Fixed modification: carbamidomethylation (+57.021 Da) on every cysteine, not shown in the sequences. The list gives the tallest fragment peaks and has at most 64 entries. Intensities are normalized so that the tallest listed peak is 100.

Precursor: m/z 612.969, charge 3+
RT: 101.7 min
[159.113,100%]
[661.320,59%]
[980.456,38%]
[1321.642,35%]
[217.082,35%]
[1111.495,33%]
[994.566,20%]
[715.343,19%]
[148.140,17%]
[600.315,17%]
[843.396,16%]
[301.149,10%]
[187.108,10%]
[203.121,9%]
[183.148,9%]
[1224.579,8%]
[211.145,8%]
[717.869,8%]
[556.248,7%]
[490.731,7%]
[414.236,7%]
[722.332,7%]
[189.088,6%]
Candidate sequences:
  SVSELPIMHQDWLN(-17.03)GK (moderate)
Neutral mass: 1835.885 Da
Explained peaks:
[159.113,100%] a2
[661.320,59%] y11++
[980.456,38%] y8
[1321.642,35%] y11
[217.082,35%] int. SE
[1111.495,33%] y9
[994.566,20%] ?
[715.343,19%] y6
[148.140,17%] ?
[600.315,17%] y5
[843.396,16%] y7
[301.149,10%] y3
[187.108,10%] b2
[203.121,9%] ?
[183.148,9%] int. LP-CO
[1224.579,8%] y10
[211.145,8%] int. LP
[717.869,8%] y12++
[556.248,7%] y9++
[490.731,7%] y8++
[414.236,7%] y4
[722.332,7%] int. PIMHQD
[189.088,6%] int. SE-CO

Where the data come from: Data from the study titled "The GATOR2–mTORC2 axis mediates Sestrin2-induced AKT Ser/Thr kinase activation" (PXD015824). This sample is of Homo sapiens origin. The study asks how Sestrin2 activates AKT in liver cells and whether it acts through GATOR2 and mTORC2. HepG2 cells were transduced with adenovirus expressing GFP (control) or Flag-Sestrin2, and Flag immunoprecipitates were analysed by LC-MS/MS to identify Sestrin2 interaction partners. Digestion: trypsin. Instrument: Orbitrap Fusion; fragmentation: HCD.